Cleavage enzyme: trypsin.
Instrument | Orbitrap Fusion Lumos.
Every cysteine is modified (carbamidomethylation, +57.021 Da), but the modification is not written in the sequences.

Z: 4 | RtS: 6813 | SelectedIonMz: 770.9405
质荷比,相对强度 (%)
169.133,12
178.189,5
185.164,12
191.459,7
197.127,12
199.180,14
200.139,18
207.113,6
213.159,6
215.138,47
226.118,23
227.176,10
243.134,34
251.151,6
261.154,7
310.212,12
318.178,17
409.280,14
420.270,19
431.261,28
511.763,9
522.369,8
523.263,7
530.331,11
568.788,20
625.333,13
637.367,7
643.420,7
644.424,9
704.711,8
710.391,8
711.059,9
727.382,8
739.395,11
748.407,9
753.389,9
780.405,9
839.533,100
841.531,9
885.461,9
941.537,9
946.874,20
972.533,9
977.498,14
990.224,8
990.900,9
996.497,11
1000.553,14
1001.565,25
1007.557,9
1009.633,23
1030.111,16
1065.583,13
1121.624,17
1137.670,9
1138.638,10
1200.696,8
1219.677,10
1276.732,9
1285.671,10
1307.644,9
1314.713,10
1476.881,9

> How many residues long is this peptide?
It contains 28 residues.

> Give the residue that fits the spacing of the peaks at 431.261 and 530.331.
Between the peaks lies a gap of 99.070, matching valine (V), for which the residue mass is 99.068.

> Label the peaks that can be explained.
169.133 internal PV-CO | 185.164 internal VL-CO | 197.127 internal PV | 199.180 internal LL-CO | 213.159 internal VL | 215.138 a2 | 226.118 internal PQ | 227.176 internal LL | 243.134 b2 | 251.151 internal LH | 261.154 y2 | 310.212 internal IPV | 318.178 y3 | 409.280 internal PVLV | 420.270 y8++ | 431.261 y4 | 511.763 b9++ | 522.369 internal PVLVL | 530.331 y5 | 568.788 b10++ | 625.333 b11++ | 637.367 internal PQLQGI | 643.420 y6 | 710.391 b19+++ | 739.395 b13++ | 839.533 y8 | 885.461 b8 | 946.874 y26+++ | 972.533 b17++ | 1009.633 y10 | 1030.111 y19++ | 1121.624 b20++ | 1219.677 b22++ | 1276.732 y23++

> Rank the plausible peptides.
IEASKNELHNLLDKPQLQGIPVLVLGNK (confidence 99%)

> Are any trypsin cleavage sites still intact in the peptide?
n = 1; after K5.

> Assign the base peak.
You are looking at y8 at m/z 839.533, which corresponds to the last 8 residues (PVLVLGNK), charge 1+.

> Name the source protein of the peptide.
ADP-ribosylation factor-like protein 8A (ARL8A, Q96BM9), residues 104 to 131.